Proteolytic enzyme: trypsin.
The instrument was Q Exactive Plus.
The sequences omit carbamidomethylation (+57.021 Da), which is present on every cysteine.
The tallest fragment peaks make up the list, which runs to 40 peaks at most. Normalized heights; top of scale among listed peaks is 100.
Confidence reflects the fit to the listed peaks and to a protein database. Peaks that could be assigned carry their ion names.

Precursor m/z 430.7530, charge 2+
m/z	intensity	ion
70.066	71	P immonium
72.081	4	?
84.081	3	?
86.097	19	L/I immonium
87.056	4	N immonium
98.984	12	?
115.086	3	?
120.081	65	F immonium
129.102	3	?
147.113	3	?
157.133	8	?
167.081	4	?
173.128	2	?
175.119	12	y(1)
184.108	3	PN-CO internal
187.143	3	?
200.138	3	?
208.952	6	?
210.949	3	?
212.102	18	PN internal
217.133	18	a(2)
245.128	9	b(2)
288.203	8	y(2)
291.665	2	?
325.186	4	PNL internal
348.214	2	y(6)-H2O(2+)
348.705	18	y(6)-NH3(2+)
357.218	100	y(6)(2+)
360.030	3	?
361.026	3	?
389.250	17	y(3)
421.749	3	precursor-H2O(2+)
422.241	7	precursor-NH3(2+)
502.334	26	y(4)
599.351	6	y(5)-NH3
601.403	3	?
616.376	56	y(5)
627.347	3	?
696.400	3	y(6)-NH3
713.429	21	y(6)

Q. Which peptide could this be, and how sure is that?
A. FPNLTIR
Estimated probability: 99%
Runners-up: none

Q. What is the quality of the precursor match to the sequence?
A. By calculation the m/z is 430.7531, which means an error of -0.2 ppm.

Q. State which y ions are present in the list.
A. y1, y2, y3, y4, y5 and y6.

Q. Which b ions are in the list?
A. b2.